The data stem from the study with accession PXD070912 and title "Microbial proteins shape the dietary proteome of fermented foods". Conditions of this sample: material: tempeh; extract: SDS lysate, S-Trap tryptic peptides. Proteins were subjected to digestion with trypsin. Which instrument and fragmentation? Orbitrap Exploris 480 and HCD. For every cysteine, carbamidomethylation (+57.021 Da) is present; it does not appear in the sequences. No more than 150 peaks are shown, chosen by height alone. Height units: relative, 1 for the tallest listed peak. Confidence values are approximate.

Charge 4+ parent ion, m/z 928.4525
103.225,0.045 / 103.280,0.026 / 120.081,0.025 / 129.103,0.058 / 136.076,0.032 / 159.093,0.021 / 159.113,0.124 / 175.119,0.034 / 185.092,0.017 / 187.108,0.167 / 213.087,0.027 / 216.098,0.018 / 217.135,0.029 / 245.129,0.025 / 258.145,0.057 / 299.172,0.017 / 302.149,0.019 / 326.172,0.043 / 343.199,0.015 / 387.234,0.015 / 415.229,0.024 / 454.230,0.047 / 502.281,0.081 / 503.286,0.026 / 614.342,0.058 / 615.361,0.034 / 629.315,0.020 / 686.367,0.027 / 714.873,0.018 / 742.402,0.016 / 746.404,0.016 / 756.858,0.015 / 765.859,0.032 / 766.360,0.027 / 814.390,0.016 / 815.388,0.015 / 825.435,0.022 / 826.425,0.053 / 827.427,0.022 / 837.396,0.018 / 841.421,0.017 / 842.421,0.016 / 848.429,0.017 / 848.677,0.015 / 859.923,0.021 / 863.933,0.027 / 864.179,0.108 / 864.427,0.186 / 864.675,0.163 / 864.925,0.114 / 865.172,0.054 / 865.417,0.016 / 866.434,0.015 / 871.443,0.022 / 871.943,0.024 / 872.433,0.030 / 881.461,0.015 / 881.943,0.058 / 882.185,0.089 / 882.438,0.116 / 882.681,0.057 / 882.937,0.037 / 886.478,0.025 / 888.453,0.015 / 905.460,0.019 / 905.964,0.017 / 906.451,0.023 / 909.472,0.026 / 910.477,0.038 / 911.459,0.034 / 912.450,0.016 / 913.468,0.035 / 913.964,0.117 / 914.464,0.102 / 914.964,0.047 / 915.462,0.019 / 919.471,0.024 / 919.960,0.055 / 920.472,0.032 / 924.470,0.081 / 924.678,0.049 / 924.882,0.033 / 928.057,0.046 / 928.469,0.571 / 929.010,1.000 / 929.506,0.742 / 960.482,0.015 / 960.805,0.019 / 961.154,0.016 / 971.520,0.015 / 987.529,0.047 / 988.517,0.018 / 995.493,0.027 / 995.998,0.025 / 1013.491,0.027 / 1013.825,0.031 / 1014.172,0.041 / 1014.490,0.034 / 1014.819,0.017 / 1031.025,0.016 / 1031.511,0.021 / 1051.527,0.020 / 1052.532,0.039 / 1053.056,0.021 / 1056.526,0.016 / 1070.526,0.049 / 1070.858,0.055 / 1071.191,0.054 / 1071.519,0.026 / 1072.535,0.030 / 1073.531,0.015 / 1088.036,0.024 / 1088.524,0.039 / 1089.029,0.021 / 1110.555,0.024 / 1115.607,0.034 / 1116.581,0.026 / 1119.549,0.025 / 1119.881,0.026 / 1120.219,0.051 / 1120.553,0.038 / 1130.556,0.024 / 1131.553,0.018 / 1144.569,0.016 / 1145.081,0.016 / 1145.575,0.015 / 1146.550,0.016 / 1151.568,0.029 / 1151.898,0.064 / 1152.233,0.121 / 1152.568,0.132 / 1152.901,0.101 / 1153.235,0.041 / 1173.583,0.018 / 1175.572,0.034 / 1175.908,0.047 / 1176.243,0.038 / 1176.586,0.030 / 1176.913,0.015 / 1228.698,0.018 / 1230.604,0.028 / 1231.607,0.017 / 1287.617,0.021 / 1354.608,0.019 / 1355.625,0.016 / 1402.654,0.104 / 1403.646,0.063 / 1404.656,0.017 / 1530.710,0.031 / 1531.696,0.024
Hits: {"SVAPFGLCFN(deam)SNKINAYPSVDLVM(ox)DKPN(deam)GPVWR": "35%", "SVAPFGLCFNSN(deam)KINAYPSVDLVM(ox)DKPN(deam)GPVWR": "35%", "SVAPFGLCFNSNKINAYPSVDLVM(ox)DKPN(deam)GPVWR isolated at M+1": "10%", "SVAPFGLCFNSNKIN(deam)AYPSVDLVM(ox)DKPN(deam)GPVWR": "10%"}
Neutral mass: 3709.781 Da
Fragment matches (first sequence): 120.081: F immonium; 136.076: Y immonium; 159.093: W immonium; 159.113: a2+; 175.119: y1+; 187.108: b2+; 258.145: b3+; 299.172: internal INA; 302.149: internal PFG; 614.342: y5+; 714.873: y12++; 814.390: b8-H2O+; 815.388: b8-H2O+ M+1; 826.425: y7+; 827.427: y7+ M+1; 864.179: y30++++; 864.427: y30++++ M+1; 864.675: y30++++ M+2; 864.925: y30++++ M+3; 905.460: y16-NH3++; 905.964: y16-NH3++ M+1; 911.459: y24+++; 913.964: y16++; 914.464: y16++ M+1; 914.964: y16++ M+2; 915.462: y16++ M+3; 960.482: y25+++; 995.493: y17++; 995.998: y17++ M+1; 1031.025: y18++; 1051.527: y27+++; 1052.532: y9-NH3+; 1070.526: y28+++; 1070.858: y28+++ M+1; 1071.191: y28+++ M+2; 1071.519: y28+++ M+3; 1088.036: y19++; 1119.549: y29+++; 1119.881: y29+++ M+1; 1120.219: y29+++ M+2; 1120.553: y29+++ M+3; 1144.569: y20++; 1175.572: y31+++; 1175.908: y31+++ M+1; 1176.243: y31+++ M+2; 1176.586: y31+++ M+3